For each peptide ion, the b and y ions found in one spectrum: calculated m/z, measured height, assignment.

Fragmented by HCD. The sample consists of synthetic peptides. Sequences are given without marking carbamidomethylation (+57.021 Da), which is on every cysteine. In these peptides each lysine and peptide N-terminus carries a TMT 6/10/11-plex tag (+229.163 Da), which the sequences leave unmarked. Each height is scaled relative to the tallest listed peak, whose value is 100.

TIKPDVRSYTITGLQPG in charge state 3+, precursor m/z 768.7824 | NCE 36
173.09|100 (y2)
301.15|1 (y3)
331.22|5 (b1)
401.28|3 (b3++)
444.30|4 (b2)
507.32|19 (b5++)
634.91|2 (b7++)
759.96|1 (b9++)
810.48|6 (b10++)
867.02|5 (b11++)
917.55|5 (b12++)
946.06|42 (b13++)
1002.60|17 (b14++)
1013.64|17 (b5)
1066.63|14 (b15++)

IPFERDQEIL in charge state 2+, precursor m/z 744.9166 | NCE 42
132.10|4 (y1)
245.19|4 (y2)
343.25|100 (b1)
436.76|5 (b5++)
440.31|3 (b2)
494.28|16 (b6++)
502.29|2 (y4)
558.31|4 (b7++)
587.38|16 (b3)
622.83|11 (b8++)
679.37|1 (b9++)
716.42|17 (b4)
773.42|14 (y6)
1049.53|5 (y8)
1146.58|70 (y9)
1244.65|1 (b8)

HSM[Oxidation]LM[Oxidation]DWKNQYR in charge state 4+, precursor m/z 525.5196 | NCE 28
175.12|15 (y1)
227.63|15 (b2++)
301.15|62 (b3++)
357.69|38 (b4++)
367.23|38 (b1)
431.21|15 (b5++)
454.26|23 (b2)
469.27|31 (y5++)
488.73|23 (b6++)
500.26|8 (y9+++)
507.26|8 (b8+++)
562.31|62 (y6++)
578.28|8 (y11+++)
580.28|8 (y4)
601.30|15 (b3)
619.83|100 (y7++)
693.35|62 (y8++)
749.89|38 (y9++)

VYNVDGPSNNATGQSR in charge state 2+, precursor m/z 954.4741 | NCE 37
175.12|10 (y1)
262.15|4 (y2)
329.24|43 (b1)
390.21|2 (y3)
447.23|7 (y4)
492.30|19 (b2)
548.28|5 (y5)
606.34|34 (b3)
619.32|5 (y6)
705.41|12 (b4)
733.36|4 (y7)
820.44|46 (b5)
847.40|3 (y8)
877.46|12 (b6)
934.43|2 (y9)
1031.49|8 (y10)
1061.55|2 (b8)
1088.51|100 (y11)
1175.59|3 (b9)
1203.53|15 (y12)
1289.63|3 (b10)
1302.60|5 (y13)
1360.67|2 (b11)
1416.65|7 (y14)
1579.71|12 (y15)
1733.83|3 (b15)

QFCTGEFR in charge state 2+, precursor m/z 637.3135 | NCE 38
175.12|53 (y1)
322.19|100 (y2)
358.23|51 (b1)
451.23|2 (y3)
505.30|21 (b2)
508.25|6 (y4)
609.30|7 (y5)
665.33|16 (b3)
766.38|9 (b4)
769.33|9 (y6)
823.40|19 (b5)
916.40|17 (y7)
952.44|29 (b6)

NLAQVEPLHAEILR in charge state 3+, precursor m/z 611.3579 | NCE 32
175.12|10 (y1)
288.20|3 (y2)
344.21|5 (b1)
369.72|56 (y6++)
401.29|7 (y3)
426.26|6 (y7++)
457.30|20 (b2)
474.78|55 (y8++)
528.33|43 (b3)
539.31|3 (y9++)
588.84|2 (y10++)
601.37|46 (y5)
616.35|11 (b9++)
651.87|4 (b10++)
652.87|1 (y11++)
656.39|98 (b4)
716.39|9 (b11++)
738.43|51 (y6)
755.46|40 (b5)
772.94|3 (b12++)
829.48|2 (b13++)
851.51|13 (y7)
884.50|66 (b6)
948.56|100 (y8)
981.56|2 (b7)
1077.61|17 (y9)
1094.64|16 (b8)
1176.67|5 (y10)

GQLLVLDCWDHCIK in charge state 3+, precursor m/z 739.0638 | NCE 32
376.28|55 (y1)
393.73|73 (y4++)
415.25|9 (b2)
451.24|18 (y5++)
489.36|55 (y2)
528.33|27 (b3)
544.28|18 (y6++)
624.30|73 (y7++)
641.42|55 (b4)
649.39|100 (y3)
681.81|18 (y8++)
740.49|64 (b5)
783.90|27 (b11++)
786.45|45 (y4)
853.57|27 (b6)
863.92|27 (b12++)
901.48|36 (y5)
968.60|64 (b7)
1087.56|9 (y6)
1128.63|18 (b8)
1362.61|9 (y8)
1429.73|36 (b10)

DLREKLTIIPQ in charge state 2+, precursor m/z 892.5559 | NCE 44
147.08|73 (y1)
244.13|100 (y2)
345.20|39 (b1)
458.28|8 (b2)
550.85|13 (b5++)
607.39|15 (b6++)
614.38|7 (b3)
657.91|30 (b7++)
714.45|10 (b8++)
743.42|9 (b4)
1314.81|3 (b7)

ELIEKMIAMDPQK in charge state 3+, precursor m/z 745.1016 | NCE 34
359.21|6 (b1)
376.28|12 (y1)
536.34|12 (b5++)
601.39|100 (y3)
601.86|24 (b6++)
658.41|35 (b7++)
693.93|24 (b8++)
716.41|6 (y4)
759.45|12 (b9++)
760.44|6 (y9++)
816.96|94 (b10++)
918.49|6 (y6)

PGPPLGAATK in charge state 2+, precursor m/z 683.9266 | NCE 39
327.22|6 (b1)
376.28|54 (y1)
384.24|100 (b2)
443.78|5 (y7++)
477.32|33 (y2)
481.30|15 (b3)
492.31|27 (y8++)
548.36|29 (y3)
619.40|15 (y4)
676.42|51 (y5)
691.43|21 (b5)
748.46|13 (b6)
789.50|8 (y6)
819.49|15 (b7)
886.56|33 (y7)
890.53|11 (b8)
983.61|47 (y8)
1040.63|18 (y9)

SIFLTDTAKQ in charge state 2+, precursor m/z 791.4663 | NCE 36
317.20|100 (b1)
430.29|77 (b2)
504.33|40 (y2)
575.37|23 (y3)
577.35|93 (b3)
676.42|67 (y4)
690.44|47 (b4)
718.43|8 (b9++)
892.49|43 (y6)
906.51|58 (b6)
1005.58|26 (y7)
1007.56|39 (b7)
1078.60|11 (b8)
1152.65|24 (y8)

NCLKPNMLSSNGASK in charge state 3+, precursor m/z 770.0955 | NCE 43
344.21|42 (b1)
376.28|46 (y1)
463.31|56 (y2)
487.80|61 (b4++)
504.24|70 (b2)
534.34|19 (y3)
536.32|3 (b5++)
591.37|44 (y4)
593.34|100 (b6++)
617.33|39 (b3)
619.32|2 (y10++)
658.86|33 (b7++)
705.41|20 (y5)
715.41|16 (b8++)
758.92|7 (b9++)
792.44|31 (y6)
802.44|5 (b10++)
846.48|5 (y12++)
859.46|5 (b11++)
879.47|44 (y7)
887.97|4 (b12++)
923.49|3 (b13++)
974.59|22 (b4)
992.56|13 (y8)
1123.60|7 (y9)
1185.68|4 (b6)
1237.64|2 (y10)
1334.69|25 (y11)

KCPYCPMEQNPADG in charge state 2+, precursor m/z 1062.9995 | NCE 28
262.10|1 (y3)
359.16|29 (y4)
473.20|8 (y5)
587.43|8 (b1)
601.26|3 (y6)
698.35|7 (b7++)
747.46|8 (b2)
762.87|17 (b8++)
826.90|33 (b9++)
883.93|100 (b10++)
932.45|6 (b11++)
958.39|8 (y9)
967.97|16 (b12++)
1007.57|8 (b4)
1025.48|53 (b13++)
1118.42|2 (y10)
1167.61|11 (b5)
1378.54|2 (y12)
1395.70|3 (b7)
1524.74|6 (b8)
1652.80|3 (b9)
1766.84|5 (b10)

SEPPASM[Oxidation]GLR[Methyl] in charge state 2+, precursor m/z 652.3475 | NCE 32
189.13|33 (y1)
302.22|1 (y2)
317.20|19 (b1)
359.24|4 (y3)
429.73|5 (y8++)
446.24|100 (b2)
543.30|6 (b3)
711.39|9 (b5)
761.40|3 (y7)
798.42|6 (b6)
858.45|31 (y8)
945.45|2 (b7)
987.49|4 (y9)
1002.48|5 (b8)
1115.56|8 (b9)